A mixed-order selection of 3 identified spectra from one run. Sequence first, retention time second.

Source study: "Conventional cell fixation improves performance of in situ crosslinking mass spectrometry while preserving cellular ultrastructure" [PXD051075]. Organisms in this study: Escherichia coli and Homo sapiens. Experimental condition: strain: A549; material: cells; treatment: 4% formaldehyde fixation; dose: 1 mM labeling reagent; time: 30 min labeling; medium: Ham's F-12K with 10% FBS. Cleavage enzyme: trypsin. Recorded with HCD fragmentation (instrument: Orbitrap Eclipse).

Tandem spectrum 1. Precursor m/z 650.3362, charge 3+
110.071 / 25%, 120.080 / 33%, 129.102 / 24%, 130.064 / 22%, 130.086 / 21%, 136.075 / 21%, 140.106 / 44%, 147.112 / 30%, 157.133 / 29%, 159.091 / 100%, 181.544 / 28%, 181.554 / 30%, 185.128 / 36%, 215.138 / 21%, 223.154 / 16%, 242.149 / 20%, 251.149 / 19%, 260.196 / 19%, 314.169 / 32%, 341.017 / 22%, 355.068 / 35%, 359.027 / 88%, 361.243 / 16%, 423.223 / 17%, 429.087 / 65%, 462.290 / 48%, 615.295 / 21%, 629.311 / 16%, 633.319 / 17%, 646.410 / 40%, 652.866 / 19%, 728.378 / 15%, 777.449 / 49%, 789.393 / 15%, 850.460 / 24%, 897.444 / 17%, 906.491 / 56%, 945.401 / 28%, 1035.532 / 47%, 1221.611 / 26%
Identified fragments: [(147.112, "y1"), (260.196, "y2"), (361.243, "y3"), (462.290, "y4"), (646.410, "y5"), (777.449, "y6"), (906.491, "y7"), (1035.532, "y8"), (1221.611, "y9"), (185.128, "b2"), (314.169, "b3"), (629.311, "b6"), (728.378, "b7"), (129.102, "y1-H2O"), (130.086, "y1-NH3"), (157.133, "a2"), (215.138, "internal TL"), (159.091, "W immonium")]
Peptide candidates:
1. LAEISDVWEEMK(prop)TTLK: 0.90
Eluted at 190.3 min

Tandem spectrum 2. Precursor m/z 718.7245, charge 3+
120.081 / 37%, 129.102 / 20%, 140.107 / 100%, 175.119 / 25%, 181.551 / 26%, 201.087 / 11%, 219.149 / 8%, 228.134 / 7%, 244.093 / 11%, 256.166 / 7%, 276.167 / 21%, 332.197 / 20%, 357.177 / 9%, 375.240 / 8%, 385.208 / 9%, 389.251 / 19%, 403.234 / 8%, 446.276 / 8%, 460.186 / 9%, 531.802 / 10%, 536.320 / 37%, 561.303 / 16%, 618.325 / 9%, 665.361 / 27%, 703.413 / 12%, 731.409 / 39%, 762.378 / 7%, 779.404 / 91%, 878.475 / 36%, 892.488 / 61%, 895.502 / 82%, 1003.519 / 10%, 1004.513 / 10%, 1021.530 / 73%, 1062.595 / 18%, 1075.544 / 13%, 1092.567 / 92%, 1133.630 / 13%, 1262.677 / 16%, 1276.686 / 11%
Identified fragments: [(175.119, "y1"), (389.251, "y3"), (536.320, "y4"), (665.361, "y5"), (779.404, "y6"), (892.488, "y7"), (1021.530, "y8"), (1092.567, "y9"), (1276.686, "y10"), (276.167, "b2"), (375.240, "b3"), (446.276, "b4"), (561.303, "b5"), (618.325, "b6"), (731.409, "b7"), (878.475, "b8"), (1062.595, "b9"), (531.802, "b9^2"), (1133.630, "b10"), (1262.677, "b11"), (762.378, "y6-NH3"), (1003.519, "y8-H2O"), (1004.513, "y8-NH3"), (1075.544, "y9-NH3"), (703.413, "a7"), (201.087, "internal AE"), (228.134, "internal LN"), (244.093, "internal NE"), (256.166, "internal K(prop)A"), (332.197, "internal FK(prop)"), (357.177, "internal ELN"), (385.208, "internal K(prop)AE"), (403.234, "internal FK(prop)A"), (120.081, "F immonium")]
Peptide candidates:
1. KFVADGIFK(prop)AELNEFLTR: 0.90
Eluted at 184.4 min

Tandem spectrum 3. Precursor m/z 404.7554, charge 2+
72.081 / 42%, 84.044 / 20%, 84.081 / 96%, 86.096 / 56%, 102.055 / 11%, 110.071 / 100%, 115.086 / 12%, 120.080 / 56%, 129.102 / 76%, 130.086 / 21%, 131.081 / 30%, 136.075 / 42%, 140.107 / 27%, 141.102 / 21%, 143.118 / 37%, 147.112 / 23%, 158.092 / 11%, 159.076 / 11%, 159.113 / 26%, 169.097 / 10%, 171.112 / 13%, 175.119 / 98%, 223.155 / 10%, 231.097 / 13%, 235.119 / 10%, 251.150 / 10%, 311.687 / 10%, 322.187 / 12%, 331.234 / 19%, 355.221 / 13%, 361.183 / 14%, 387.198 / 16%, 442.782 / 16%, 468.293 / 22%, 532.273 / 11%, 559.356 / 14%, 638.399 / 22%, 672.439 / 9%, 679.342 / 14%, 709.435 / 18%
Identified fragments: [(147.112, "y1"), (331.234, "y2"), (468.293, "y3"), (638.399, "y5"), (709.435, "y6"), (355.221, "y6^2"), (171.112, "b2"), (129.102, "y1-H2O"), (130.086, "y1-NH3"), (143.118, "a2"), (72.081, "V immonium"), (84.081, "K-NH3 immonium"), (86.096, "L/I immonium"), (110.071, "H immonium")]
Peptide candidates:
1. VAGIHK(prop)K: 0.90
Eluted at 13.4 min